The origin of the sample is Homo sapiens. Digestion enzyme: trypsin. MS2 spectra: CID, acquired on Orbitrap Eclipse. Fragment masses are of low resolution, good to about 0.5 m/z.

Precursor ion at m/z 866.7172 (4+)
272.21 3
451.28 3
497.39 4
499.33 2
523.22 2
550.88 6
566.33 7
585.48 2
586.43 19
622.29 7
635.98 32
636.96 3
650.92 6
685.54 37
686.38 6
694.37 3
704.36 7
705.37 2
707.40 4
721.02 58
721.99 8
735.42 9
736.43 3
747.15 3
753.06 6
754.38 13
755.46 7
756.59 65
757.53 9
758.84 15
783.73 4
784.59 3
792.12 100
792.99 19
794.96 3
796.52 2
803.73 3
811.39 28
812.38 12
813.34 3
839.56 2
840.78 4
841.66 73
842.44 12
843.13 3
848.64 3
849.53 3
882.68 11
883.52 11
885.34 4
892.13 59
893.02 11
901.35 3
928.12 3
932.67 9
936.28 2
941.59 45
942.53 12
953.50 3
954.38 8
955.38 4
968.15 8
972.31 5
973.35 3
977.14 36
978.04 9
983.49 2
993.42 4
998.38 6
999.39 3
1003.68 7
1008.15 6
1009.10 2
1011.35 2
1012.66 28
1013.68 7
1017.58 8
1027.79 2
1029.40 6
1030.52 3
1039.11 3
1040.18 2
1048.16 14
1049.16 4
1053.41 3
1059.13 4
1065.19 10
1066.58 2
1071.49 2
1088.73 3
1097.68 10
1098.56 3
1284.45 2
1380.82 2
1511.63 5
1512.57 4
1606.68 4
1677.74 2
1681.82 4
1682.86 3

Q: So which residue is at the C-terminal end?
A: R, arginine.

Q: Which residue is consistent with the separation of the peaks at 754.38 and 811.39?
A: The interval measures 57.01 and matches glycine (G), residue mass 57.02.

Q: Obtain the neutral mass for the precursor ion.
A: M = (m/z − 1.00728) × 4 = 3462.840 Da.

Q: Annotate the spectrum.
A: 499.33: y5, 754.38: y8, 811.39: y9, 983.49: y11, 892.13: y22²⁺, 941.59: y23²⁺, 1048.16: y26²⁺, 1380.82: y33²⁺, 1065.19: y34³⁺, 704.36: b4, 586.43: b9²⁺, 635.98: b10²⁺, 685.54: b11²⁺, 721.02: b12²⁺, 792.12: b14²⁺, 841.66: b15²⁺, 932.67: y23-H2O²⁺, 756.59: y19²⁺ or b13²⁺, 882.68: y10 or b6-H2O, 968.15: b18-H2O²⁺ or y24-H2O²⁺, 977.14: y24²⁺ or b18²⁺, 1012.66: y25²⁺ or b7-NH3, 1097.68: y13 or y27²⁺, 705.37: b4 iso1, 755.46: y8 iso1, 812.38: y9 iso1

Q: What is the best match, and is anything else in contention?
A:
1) (+42.01)-AASK(+304.21)PVEAAVVAAAVPSSGSGVGGGGTAGPGTGGLPR	0.99

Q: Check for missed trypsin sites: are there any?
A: None were missed.